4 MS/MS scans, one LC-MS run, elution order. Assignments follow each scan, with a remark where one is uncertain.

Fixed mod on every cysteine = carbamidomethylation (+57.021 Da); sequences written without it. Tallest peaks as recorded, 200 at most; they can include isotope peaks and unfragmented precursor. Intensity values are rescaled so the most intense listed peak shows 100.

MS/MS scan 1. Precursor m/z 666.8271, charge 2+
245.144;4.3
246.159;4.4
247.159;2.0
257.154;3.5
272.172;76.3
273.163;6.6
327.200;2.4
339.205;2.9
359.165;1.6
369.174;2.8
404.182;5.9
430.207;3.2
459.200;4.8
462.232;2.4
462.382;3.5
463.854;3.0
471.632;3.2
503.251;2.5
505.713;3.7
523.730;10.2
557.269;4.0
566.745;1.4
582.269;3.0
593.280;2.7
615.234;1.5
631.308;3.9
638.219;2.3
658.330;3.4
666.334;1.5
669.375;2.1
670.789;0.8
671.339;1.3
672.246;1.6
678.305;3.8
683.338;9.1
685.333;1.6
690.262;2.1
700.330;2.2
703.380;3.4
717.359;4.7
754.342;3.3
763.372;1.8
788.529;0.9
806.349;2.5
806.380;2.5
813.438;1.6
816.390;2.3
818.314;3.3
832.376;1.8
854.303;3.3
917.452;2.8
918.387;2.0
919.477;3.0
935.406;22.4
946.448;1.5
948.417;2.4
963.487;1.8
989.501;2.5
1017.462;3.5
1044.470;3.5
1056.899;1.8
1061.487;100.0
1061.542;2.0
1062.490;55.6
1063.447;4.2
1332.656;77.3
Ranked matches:
1. TQTVSDASRDPR: 55%
2. anything else: 45%
Assignments: y2 +PR at 272.17, y7 at 816.39, b9 at 946.45, b10 +D at 1061.49, b10-NH3 at 1044.47, precursor at 1332.66, int(SRD) at 359.17, int(DASR) at 430.21, b10 iso1 at 1062.49

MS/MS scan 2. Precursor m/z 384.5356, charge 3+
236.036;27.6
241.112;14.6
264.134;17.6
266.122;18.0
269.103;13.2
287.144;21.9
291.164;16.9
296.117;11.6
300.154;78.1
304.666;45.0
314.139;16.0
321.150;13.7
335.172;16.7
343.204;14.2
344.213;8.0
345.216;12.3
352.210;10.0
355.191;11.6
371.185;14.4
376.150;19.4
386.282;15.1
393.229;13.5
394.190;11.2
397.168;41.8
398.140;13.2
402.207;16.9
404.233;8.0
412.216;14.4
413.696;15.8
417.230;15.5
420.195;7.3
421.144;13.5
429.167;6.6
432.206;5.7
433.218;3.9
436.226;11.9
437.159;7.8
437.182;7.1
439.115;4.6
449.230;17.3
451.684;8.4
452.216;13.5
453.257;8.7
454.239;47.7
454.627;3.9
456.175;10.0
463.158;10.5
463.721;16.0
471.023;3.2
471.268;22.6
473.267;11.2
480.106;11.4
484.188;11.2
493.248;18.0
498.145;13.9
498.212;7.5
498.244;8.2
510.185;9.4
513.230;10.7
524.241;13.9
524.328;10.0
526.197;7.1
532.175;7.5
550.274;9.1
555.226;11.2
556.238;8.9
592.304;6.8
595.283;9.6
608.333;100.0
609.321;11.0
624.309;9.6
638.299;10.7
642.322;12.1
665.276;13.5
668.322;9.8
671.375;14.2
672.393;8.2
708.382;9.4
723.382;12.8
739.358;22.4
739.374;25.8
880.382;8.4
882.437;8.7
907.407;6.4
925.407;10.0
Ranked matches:
1. LLGEMHQPAR: 90%
Mods: none
Species: Caulobacter vibrioides
Order not shown by the fragments: L1-E4, P8-R10
Assignments: y3 +PAR at 343.20, y4 +Q at 471.27, y5 +H at 608.33, y5^2 at 304.67, y6 +M at 739.37, y4-H2O at 453.26, y4-NH3 at 454.24, y8-H2O at 907.41, int(LGE) at 300.15, int(MHQ) at 397.17

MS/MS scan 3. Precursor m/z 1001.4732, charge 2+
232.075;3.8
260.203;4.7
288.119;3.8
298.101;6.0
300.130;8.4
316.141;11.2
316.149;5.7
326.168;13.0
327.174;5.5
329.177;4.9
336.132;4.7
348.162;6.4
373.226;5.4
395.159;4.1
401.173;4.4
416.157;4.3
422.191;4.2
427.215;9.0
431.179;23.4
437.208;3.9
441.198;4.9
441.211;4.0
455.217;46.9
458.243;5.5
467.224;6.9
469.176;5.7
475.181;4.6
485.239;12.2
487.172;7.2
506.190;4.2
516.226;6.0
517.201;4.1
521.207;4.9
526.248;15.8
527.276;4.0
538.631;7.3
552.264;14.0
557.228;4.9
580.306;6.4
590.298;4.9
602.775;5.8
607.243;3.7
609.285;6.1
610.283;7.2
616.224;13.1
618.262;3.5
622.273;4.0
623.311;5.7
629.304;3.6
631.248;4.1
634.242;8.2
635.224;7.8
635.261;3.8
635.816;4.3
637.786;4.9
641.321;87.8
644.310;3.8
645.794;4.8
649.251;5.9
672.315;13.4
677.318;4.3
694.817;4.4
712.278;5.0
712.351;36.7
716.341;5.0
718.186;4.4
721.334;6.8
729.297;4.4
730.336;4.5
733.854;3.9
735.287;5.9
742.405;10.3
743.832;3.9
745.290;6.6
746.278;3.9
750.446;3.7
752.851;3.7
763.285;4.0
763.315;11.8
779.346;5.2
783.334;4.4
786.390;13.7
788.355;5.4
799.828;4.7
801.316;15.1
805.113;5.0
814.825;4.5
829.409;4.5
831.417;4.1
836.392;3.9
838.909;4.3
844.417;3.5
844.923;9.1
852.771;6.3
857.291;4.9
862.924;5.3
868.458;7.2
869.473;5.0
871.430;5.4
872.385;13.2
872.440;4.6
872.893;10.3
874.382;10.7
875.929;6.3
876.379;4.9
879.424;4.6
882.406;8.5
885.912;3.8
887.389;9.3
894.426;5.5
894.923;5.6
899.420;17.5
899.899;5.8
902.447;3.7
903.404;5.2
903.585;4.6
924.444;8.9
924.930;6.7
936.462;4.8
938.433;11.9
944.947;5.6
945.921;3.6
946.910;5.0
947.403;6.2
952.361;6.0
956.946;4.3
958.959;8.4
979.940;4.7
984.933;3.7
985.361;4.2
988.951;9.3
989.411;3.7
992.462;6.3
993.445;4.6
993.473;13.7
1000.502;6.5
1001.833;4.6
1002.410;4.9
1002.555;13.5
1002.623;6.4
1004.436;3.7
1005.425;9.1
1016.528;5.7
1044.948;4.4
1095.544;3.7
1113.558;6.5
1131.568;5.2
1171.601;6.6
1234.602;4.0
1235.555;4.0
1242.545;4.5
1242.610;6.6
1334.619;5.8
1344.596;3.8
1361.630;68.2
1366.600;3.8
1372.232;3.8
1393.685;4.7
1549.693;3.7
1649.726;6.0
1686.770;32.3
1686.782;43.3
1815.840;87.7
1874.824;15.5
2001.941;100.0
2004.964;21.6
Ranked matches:
1. LANGQIDRFDCAPIDEPA: 90%
Mods: only the fixed ones
Species: Caulobacter vibrioides
Order not shown by the fragments: A2-D7, F9-D10, P13-I14
Assignments: y3 +EPA at 316.15, y4 +D at 431.18, y6 +PI at 641.32, y8 +CA at 872.39, y17^2 at 944.95, b7 at 712.35, b8 +R at 868.46, b11^2 +FDC at 645.79, b12 +A at 1361.63, b14^2 +PI at 786.39, b15 +D at 1686.78, b16 +E at 1815.84, b17^2 +P at 956.95, y5-H2O at 526.25, y6-H2O at 623.31, y15-NH3 at 1686.77, b5-NH3 at 467.22, b6-NH3 at 580.31, b12-NH3 at 1344.60, b12-H2O^2 at 672.32, b13-NH3^2 at 721.33, b16-H2O^2 at 899.42, b16-NH3^2 at 899.90, precursor-H2O^2 at 992.46, precursor at 2001.94, int(CA) at 232.08, int(NGQ) at 300.13, int(PIDE) at 455.22, int(PIDEP) at 552.26

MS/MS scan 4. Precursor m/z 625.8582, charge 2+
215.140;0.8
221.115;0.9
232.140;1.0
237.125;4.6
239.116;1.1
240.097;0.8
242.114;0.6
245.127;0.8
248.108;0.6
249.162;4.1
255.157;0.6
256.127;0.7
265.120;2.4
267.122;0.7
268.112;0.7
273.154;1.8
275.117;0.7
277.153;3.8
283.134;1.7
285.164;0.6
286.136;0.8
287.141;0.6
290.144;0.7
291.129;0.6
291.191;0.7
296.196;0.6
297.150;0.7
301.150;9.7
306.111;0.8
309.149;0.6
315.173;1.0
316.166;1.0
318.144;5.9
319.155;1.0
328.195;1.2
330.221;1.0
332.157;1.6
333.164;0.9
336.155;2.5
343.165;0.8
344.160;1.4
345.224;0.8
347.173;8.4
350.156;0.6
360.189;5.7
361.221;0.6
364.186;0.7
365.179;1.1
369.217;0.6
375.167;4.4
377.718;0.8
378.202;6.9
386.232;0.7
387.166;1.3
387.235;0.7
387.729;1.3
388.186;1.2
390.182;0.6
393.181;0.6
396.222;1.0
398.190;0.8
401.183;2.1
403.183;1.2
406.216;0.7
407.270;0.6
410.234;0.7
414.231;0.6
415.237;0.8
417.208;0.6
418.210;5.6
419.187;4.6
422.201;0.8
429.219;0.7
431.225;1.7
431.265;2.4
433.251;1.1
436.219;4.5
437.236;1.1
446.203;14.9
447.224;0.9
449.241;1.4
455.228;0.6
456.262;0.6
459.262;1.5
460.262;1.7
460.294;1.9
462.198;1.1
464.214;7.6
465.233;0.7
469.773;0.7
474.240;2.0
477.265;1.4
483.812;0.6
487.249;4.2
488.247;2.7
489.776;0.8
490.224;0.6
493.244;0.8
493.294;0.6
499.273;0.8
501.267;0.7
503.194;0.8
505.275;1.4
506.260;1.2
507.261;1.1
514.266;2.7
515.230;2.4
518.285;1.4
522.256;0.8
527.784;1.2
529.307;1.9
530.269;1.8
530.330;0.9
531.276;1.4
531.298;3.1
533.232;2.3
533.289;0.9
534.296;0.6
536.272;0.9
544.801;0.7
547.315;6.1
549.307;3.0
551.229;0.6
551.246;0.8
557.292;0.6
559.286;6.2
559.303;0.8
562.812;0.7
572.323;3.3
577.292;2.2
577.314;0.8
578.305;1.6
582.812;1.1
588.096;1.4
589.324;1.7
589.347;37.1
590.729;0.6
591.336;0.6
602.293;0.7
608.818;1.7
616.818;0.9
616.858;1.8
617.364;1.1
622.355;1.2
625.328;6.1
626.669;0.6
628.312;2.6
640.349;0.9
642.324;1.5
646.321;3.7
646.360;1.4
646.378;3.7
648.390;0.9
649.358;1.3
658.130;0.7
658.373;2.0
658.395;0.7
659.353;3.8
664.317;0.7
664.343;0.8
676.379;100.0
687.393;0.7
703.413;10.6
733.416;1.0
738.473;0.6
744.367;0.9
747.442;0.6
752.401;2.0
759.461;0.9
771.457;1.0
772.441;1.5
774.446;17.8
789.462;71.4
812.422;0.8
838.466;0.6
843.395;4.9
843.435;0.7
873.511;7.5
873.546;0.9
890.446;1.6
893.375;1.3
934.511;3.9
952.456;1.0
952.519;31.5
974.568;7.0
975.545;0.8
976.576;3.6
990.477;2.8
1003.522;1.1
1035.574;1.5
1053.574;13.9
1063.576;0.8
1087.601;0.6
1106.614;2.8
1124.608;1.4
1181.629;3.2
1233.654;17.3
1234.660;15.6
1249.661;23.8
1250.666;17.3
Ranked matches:
1. YLTVAGVSALTR: 90%
Mods: none
Species: Caulobacter vibrioides
Order not shown by the fragments: Y1-L2, A9-L10, T11-R12
Assignments: y4 at 460.29, y5 +S at 547.32, y6 +V at 646.38, y7 +G at 703.41, y8 +A at 774.45, y8^2 at 387.73, y9 +V at 873.51, y10 +T at 974.57, b2 +YL at 277.15, b3 +T at 378.20, b4 +V at 477.27, b10 at 975.55, y5-H2O at 529.31, b3-H2O at 360.19, b4-H2O at 459.26, a2 at 249.16, precursor-H2O^2 at 616.86, precursor-H2O^2 iso1 at 617.36
Probably mixed in: AGATYISPFIGR, charge 2, m/z 626.84; its peaks: y2 at 232.14, b4 at 301.15, y3 at 345.22, b5 at 464.21, y5 at 589.35, y6 at 676.38, y7 at 789.46, y8 at 952.52, y9 at 1053.57, y10 at 1124.61, y11 at 1181.63

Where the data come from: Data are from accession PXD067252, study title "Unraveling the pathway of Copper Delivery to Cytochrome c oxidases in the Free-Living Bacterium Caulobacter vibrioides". The sample was taken from Caulobacter vibrioides NA1000. The sample: strain: NA1000; material: whole cells. The sample was digested using trypsin. Instrument = timsTOF Pro.